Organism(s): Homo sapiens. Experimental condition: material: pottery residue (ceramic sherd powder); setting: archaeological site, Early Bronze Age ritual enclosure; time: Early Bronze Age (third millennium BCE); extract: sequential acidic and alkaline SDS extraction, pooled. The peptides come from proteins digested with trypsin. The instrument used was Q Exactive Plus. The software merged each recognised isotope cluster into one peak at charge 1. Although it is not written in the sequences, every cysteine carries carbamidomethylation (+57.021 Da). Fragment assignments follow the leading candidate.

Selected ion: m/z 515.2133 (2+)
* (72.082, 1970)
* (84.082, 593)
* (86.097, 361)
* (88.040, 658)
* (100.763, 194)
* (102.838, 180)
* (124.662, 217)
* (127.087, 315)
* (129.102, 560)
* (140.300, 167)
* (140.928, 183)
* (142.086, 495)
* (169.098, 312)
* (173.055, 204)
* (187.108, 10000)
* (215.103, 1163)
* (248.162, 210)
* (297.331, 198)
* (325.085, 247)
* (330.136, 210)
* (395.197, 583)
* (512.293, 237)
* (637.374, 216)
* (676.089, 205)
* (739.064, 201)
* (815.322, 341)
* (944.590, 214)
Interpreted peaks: none made
Putative peptide: no peptide assigned
Measured neutral mass: 1028.412 Da